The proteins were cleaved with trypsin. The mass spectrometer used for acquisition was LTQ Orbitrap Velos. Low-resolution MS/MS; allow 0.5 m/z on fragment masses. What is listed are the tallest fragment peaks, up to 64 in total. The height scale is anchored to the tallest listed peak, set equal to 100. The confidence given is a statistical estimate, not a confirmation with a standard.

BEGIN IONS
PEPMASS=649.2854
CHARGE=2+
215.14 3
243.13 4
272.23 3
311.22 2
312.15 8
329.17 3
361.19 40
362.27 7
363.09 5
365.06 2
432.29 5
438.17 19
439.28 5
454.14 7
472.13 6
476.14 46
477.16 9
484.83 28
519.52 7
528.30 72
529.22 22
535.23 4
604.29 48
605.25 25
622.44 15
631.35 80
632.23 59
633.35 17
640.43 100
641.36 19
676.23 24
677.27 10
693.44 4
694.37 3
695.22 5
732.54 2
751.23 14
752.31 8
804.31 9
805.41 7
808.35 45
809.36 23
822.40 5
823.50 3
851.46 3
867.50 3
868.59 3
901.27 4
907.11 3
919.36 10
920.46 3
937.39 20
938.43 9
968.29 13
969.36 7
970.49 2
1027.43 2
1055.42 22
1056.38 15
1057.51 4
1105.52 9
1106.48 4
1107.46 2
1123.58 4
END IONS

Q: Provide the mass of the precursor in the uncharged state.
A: In daltons, 1296.556, from (m/z − 1.00728) × 2.

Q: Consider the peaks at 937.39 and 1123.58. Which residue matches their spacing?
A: The step is 186.19; tryptophan (W) has residue mass 186.08 and matches it.

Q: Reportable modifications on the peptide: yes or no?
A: Yes, list carbamidomethylation on C4.

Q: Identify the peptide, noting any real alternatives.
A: ELSC[+57.0215]GFQDWR
P(correct): 99%

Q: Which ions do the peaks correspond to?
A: a(2) 215.14, b(2) 243.13, b(3)-18 312.15, y(2) 361.19, y(2)+i 362.27, b(4)-18 472.13, y(3) 476.14, y(3)+i 477.16, y(7)^2 484.83, y(8)^2 528.30, y(4) 604.29, y(4)+i 605.25, prec-18^2 640.43, b(6)-18 676.23, b(6)-18+i 677.27, y(5) 751.23, y(5)+i 752.31, b(7)-18 804.31, y(6) 808.35, y(6)+i 809.36, b(7) 822.40, b(8)-18 919.36, b(8) 937.39, b(8)+i 938.43, y(7) 968.29, y(7)+i 969.36, y(8) 1055.42, y(8)+i 1056.38, b(9)-18 1105.52, b(9) 1123.58